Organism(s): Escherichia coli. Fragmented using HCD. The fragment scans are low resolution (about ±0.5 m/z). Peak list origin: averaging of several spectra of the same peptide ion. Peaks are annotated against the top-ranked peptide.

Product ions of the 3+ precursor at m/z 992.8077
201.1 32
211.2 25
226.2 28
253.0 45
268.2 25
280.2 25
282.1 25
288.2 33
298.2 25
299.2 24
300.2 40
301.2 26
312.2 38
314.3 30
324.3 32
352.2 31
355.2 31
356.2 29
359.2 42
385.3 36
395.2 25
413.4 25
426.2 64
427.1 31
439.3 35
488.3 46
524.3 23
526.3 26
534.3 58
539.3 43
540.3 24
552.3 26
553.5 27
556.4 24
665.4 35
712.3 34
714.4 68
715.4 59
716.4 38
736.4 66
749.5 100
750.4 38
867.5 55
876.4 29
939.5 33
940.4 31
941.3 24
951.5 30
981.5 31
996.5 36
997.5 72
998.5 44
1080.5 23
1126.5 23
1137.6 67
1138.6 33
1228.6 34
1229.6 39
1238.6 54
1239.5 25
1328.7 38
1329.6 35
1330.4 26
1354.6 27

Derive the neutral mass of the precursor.
2975.401 Da = 3 × (m/z − 1.00728).

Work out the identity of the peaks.
m/z 539.3: y5
m/z 749.5: y7 +PL
m/z 951.5: y9 +SD
m/z 1080.5: y10 +E
m/z 1137.6: y11 +G
m/z 1238.6: y12 +T
m/z 712.3: y14 2+ +AL
m/z 876.4: y17 2+ +EAE
m/z 253.0: b2 +DH
m/z 352.2: b3 +V
m/z 439.3: b4 +S
m/z 552.3: b5 +I
m/z 665.4: b6 +L
m/z 736.4: b7 +A
m/z 867.5: b8 +M
m/z 981.5: b9 +N
m/z 1354.6: b12 +EDE
m/z 534.3: b5-H2O
m/z 524.3: a5
m/z 750.4: y7 iso1
m/z 1138.6: y11 iso1
m/z 1239.5: y12 iso1

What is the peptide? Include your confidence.
DHVSILAMNEDEAEALTGESDPLL(+6)ASDK (confidence 99%)

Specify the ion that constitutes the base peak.
Ion: y7. m/z: 749.5. Corresponds to the last 7 residues (PLLASDK), charge 1+.

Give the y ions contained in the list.
y5, y7, y9, y10, y11, y12, y14 and y17.

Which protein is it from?
Guanosine-inosine kinase (gsk, P0AEW6), residues 246 to 273.